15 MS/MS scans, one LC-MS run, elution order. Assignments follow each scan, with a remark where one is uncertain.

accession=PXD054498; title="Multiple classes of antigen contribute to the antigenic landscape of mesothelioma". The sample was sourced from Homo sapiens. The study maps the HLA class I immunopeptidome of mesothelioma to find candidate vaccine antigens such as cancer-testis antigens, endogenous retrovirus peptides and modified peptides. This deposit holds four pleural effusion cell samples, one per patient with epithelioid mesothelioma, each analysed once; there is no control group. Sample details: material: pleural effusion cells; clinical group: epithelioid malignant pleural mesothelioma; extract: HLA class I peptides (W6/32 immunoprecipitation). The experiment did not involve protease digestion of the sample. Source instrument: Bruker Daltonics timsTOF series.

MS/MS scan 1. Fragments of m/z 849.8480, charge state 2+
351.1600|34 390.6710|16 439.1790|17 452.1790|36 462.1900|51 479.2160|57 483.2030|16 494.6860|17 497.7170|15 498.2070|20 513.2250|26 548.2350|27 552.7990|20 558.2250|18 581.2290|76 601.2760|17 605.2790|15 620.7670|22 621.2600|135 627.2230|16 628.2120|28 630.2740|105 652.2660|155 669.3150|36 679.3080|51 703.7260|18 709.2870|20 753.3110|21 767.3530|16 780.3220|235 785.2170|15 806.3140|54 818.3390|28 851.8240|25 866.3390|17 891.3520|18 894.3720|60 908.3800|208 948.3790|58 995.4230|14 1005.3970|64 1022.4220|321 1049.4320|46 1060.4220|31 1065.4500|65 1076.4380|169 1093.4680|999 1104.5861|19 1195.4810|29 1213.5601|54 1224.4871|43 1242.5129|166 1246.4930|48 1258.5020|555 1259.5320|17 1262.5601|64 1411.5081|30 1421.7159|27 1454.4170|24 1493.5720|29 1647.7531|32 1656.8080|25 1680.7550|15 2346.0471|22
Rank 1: unknown
Neutral mass: 1697.681 Da

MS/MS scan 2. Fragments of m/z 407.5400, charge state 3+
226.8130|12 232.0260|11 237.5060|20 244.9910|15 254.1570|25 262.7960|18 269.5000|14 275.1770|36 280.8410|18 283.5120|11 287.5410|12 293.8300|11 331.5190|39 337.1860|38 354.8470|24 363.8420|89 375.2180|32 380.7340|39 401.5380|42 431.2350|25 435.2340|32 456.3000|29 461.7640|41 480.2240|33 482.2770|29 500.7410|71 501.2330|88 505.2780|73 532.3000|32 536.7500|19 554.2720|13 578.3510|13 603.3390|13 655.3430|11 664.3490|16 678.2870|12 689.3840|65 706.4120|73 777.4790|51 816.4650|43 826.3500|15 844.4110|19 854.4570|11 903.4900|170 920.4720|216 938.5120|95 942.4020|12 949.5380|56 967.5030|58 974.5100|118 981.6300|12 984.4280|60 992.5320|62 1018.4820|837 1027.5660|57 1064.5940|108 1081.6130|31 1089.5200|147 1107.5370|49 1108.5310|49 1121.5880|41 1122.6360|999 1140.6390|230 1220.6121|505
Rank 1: unassigned
Neutral mass: 1219.598 Da

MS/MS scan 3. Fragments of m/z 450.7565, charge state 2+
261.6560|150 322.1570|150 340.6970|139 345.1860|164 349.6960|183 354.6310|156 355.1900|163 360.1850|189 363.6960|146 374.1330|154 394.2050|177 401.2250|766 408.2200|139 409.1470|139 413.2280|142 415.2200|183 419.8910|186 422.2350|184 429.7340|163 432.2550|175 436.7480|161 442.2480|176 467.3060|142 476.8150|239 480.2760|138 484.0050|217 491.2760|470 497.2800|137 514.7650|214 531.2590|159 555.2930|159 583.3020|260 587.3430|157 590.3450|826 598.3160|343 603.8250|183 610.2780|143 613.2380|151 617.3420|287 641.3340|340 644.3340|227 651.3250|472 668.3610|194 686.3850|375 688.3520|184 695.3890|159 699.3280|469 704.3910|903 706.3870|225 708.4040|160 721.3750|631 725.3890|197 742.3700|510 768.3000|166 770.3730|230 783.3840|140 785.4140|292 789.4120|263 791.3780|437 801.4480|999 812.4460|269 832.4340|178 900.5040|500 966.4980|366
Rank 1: not identified
Neutral mass: 899.498 Da

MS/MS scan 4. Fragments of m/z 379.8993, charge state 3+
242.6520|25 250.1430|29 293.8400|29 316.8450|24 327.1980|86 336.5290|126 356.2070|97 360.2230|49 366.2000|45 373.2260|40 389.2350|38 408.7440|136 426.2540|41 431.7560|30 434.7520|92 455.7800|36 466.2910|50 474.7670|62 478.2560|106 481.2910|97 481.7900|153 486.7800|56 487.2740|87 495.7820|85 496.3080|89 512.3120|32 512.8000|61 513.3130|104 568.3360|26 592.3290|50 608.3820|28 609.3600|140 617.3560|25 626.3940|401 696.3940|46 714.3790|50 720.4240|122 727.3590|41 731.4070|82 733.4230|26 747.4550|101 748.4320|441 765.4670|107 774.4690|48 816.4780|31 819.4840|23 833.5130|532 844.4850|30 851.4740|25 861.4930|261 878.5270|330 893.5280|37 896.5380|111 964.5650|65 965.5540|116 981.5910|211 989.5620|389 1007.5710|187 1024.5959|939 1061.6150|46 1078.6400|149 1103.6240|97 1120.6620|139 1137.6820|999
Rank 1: LRQNPLERL-(amid)
Estimated probability: 55%
Neutral mass: 1136.676 Da
Annotated peaks: y5 = 626.3940, y7++ = 434.7520, y8 = 1024.5959, y8++ = 512.8000, b5 = 609.3600, b7 = 851.4740, b8 = 1007.5710, y5-H2O = 608.3820, b5-NH3 = 592.3290, b8-H2O = 989.5620, b8-NH3++ = 495.7820, precursor = 1137.6820

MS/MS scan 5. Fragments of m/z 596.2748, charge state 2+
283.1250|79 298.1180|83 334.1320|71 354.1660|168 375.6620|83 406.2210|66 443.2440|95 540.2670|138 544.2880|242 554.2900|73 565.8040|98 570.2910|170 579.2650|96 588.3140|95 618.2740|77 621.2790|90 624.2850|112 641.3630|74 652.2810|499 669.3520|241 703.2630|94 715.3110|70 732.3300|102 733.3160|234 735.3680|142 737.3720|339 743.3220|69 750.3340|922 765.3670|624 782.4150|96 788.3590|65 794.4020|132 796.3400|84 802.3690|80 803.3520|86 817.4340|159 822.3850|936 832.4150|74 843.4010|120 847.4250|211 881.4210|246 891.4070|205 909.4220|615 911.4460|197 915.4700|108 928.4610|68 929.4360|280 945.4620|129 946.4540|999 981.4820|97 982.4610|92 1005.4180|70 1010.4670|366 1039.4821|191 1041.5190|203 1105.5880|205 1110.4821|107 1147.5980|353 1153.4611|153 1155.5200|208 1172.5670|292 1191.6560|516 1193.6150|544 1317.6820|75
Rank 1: SMRGGYIGSTY
Estimated probability: 90%
Mods: none | Calculated mass: 1190.5390 Da | Error: -3.3 ppm | Neutral mass: 1190.535 Da
Annotated peaks: y2 = 283.1250, y5 = 540.2670, b6 = 652.2810, b7 = 765.3670, b8 = 822.3850, b9 = 909.4220, b10 = 1010.4670, b9-H2O = 891.4070, a6 = 624.2850, a7 = 737.3720, a8 = 794.4020, a9 = 881.4210, a10 = 982.4610

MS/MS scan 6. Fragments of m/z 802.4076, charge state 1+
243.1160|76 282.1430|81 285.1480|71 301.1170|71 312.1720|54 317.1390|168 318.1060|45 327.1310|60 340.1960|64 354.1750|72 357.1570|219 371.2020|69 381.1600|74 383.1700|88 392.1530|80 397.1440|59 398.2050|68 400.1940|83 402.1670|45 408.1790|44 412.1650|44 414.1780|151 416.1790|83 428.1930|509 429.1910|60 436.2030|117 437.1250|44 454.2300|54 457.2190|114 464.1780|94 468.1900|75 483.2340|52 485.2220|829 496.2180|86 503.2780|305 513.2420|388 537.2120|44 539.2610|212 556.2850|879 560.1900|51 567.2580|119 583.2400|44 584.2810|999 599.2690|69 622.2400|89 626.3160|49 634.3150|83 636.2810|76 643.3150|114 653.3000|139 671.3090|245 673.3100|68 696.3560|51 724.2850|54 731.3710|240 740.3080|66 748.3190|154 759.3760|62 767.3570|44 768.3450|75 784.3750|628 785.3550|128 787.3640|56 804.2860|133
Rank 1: APMQGVSL
Estimated probability: 95%
Mods: none | Calculated mass: 801.4055 Da | Error: -6.4 ppm | Neutral mass: 801.400 Da
Annotated peaks: y5 = 503.2780, y6 = 634.3150, y7 = 731.3710, b4 = 428.1930, b6 = 584.2810, b7 = 671.3090, b5-NH3 = 468.1900, b6-NH3 = 567.2580, b7-H2O = 653.3000, a4 = 400.1940, a6 = 556.2850, a7 = 643.3150, internal QGV = 285.1480, internal PMQ = 357.1570, internal PMQG = 414.1780, internal PMQGV = 513.2420, b4 iso1 = 429.1910

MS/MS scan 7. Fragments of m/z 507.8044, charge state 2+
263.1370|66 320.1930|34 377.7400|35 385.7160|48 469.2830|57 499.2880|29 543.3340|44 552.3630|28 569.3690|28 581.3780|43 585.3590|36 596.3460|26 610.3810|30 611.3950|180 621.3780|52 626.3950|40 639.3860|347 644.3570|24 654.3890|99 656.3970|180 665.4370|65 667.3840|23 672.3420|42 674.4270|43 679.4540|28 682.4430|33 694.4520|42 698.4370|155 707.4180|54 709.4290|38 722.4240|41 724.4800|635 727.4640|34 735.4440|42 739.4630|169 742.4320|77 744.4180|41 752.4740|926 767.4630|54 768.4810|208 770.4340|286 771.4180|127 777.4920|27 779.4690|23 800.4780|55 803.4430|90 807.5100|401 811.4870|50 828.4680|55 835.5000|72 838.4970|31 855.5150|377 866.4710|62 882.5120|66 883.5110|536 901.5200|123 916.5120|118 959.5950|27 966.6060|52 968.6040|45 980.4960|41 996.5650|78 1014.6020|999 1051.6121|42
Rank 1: SPRKGLLML
Estimated probability: 85%
Mods: none | Calculated mass: 1013.6056 Da | Error: -11.2 ppm | Neutral mass: 1013.594 Da
Annotated peaks: y2 = 263.1370, y6 = 674.4270, b4 = 469.2830, b6 = 639.3860, b6++ = 320.1930, b7 = 752.4740, b8 = 883.5110, b6-H2O = 621.3780, b7-NH3 = 735.4440, b8-NH3 = 866.4710, a6 = 611.3950, a7 = 724.4800, a8 = 855.5150, precursor-NH3++ = 499.2880, precursor = 1014.6020, internal PRKGL = 552.3630, internal PRKGLL = 665.4370

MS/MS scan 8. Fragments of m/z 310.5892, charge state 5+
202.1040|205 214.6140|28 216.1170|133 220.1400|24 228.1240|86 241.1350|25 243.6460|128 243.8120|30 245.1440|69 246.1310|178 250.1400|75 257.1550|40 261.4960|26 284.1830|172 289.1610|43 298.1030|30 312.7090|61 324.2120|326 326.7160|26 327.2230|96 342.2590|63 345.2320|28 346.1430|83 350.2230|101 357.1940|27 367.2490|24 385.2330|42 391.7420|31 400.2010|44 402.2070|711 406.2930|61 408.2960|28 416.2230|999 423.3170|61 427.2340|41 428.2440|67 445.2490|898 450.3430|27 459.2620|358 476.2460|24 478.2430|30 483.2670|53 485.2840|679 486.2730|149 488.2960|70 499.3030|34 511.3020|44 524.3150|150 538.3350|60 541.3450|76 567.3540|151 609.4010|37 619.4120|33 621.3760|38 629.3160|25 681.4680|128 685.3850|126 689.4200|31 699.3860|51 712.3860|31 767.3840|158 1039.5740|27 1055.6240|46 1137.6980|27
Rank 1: unassigned
Neutral mass: 1547.910 Da

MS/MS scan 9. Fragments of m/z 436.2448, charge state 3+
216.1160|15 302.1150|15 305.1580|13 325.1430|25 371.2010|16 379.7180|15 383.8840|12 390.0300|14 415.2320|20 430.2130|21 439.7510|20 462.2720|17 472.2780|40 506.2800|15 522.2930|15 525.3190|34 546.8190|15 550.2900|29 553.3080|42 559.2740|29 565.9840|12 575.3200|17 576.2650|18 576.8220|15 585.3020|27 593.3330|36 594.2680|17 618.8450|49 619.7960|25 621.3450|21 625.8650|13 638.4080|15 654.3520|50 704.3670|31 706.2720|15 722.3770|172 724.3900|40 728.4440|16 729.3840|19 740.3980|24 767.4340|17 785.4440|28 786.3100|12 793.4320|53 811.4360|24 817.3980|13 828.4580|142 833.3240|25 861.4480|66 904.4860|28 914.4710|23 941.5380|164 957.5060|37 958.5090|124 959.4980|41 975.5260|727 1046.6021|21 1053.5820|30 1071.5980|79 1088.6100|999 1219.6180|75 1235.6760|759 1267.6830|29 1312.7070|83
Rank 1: AFLPREAVTRF
Estimated probability: 95%
Mods: none | Calculated mass: 1305.7194 Da | Error: -5.2 ppm | Neutral mass: 1305.713 Da
Annotated peaks: y4 = 522.2930, y5 = 593.3330, y6 = 722.3770, y8 = 975.5260, y9 = 1088.6100, y10 = 1235.6760, y2-NH3 = 305.1580, y5-H2O = 575.3200, y6-H2O = 704.3670, y7-NH3 = 861.4480, y8-H2O = 957.5060, y8-NH3 = 958.5090, y9-NH3 = 1071.5980, internal PREAV = 553.3080, internal PREAVT = 654.3520, y8-NH3 iso1 = 959.4980

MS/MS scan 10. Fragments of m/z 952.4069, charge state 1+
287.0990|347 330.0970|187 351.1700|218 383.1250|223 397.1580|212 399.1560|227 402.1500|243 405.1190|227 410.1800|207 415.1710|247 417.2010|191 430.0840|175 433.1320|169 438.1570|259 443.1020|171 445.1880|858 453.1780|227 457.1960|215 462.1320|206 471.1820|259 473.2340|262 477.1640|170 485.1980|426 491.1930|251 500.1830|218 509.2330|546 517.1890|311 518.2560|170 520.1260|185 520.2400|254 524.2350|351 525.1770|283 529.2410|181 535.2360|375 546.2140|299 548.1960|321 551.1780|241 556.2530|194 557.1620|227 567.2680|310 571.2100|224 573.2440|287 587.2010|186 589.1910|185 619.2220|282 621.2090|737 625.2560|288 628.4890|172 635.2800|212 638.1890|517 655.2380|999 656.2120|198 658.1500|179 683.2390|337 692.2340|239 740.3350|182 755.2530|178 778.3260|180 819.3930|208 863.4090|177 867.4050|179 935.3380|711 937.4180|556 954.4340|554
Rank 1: M(ox)LYNPSPD
Estimated probability: 85%
Mods: oxidation on M1 | Calculated mass: 951.4008 Da | Error: -1.2 ppm | Neutral mass: 951.400 Da
Annotated peaks: y4 = 415.1710, y5 = 529.2410, b5 = 635.2800, b7 = 819.3930, y4-H2O = 397.1580, b4-H2O = 520.2400

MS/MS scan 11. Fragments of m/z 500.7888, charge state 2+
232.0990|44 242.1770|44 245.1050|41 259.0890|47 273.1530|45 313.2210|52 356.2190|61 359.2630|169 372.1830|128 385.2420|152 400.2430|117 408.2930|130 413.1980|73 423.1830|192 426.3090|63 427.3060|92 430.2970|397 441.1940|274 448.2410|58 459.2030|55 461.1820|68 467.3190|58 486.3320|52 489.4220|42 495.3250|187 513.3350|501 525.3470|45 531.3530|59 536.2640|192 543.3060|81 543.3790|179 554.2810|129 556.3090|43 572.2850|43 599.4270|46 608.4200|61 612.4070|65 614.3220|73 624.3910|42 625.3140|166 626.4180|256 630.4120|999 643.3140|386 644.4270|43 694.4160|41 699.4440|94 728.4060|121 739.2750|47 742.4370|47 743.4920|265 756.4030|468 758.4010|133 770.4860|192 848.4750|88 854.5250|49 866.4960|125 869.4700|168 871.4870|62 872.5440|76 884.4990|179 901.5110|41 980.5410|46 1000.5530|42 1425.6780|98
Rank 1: VNREGSLLI
Estimated probability: 75%
Other candidates: SPWKGSLLL - 15%
Neutral mass: 999.563 Da
Annotated peaks (top candidate): y8 = 901.5110, b6 = 643.3140, b7 = 756.4030, b8 = 869.4700, y4-H2O = 427.3060, y7-H2O++ = 385.2420, y8-NH3 = 884.4990, b6-H2O = 625.3140, a7 = 728.4060

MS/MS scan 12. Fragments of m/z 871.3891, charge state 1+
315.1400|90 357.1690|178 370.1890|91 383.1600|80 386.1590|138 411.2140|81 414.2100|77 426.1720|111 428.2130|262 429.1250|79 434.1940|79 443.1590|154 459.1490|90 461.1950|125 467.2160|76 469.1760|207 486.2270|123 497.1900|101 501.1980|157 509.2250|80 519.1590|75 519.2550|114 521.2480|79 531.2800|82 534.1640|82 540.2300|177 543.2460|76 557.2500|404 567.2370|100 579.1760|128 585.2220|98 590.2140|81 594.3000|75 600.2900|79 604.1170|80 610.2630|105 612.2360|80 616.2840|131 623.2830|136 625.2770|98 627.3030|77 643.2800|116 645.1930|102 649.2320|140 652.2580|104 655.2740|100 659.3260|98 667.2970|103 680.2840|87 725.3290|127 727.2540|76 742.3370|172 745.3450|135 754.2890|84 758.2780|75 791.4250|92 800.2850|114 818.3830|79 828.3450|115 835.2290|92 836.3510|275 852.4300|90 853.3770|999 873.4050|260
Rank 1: DPAPGAGGMV
Estimated probability: 85%
Mods: none | Calculated mass: 870.3906 Da | Error: -10.0 ppm | Neutral mass: 870.382 Da
Annotated peaks: y5 = 434.1940, y8 = 659.3260, b6 = 509.2250, b8 = 623.2830, b9 = 754.2890, precursor-H2O = 853.3770

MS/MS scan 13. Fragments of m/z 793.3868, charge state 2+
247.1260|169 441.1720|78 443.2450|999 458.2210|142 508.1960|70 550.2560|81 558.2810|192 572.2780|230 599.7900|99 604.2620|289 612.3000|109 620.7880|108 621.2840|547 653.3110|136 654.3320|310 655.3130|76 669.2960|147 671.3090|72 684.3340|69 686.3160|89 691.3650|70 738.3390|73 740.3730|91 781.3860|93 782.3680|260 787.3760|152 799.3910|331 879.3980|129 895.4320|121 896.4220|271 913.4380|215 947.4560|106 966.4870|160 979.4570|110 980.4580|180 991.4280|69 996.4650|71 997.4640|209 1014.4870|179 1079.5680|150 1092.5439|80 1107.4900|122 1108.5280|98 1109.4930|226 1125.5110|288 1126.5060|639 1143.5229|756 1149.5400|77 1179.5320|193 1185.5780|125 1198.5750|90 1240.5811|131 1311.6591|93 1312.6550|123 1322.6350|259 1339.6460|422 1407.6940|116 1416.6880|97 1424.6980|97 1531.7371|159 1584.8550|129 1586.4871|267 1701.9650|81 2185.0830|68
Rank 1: unknown
Neutral mass: 1584.759 Da

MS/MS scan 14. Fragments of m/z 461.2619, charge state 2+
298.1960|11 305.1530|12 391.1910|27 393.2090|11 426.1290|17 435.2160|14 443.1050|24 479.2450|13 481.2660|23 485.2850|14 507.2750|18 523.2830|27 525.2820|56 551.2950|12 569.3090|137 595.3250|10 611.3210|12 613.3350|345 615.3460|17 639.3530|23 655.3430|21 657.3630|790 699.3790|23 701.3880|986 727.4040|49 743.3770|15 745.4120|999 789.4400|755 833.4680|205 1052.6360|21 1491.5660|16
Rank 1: no confident match
Neutral mass: 920.509 Da

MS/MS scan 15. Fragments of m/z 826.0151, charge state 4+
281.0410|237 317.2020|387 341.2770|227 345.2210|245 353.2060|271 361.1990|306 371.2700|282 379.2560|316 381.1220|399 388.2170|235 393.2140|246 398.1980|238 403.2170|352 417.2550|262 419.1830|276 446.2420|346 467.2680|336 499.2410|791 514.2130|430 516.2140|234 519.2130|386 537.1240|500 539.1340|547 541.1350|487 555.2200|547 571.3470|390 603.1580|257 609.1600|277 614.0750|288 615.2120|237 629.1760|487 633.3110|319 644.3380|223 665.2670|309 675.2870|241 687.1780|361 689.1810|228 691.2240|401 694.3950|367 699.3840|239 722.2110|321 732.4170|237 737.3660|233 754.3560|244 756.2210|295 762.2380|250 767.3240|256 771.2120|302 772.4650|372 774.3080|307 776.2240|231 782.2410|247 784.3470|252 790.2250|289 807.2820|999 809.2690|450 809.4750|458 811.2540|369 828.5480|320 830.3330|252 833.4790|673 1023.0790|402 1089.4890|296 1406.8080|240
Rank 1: no peptide assigned
Neutral mass: 3300.031 Da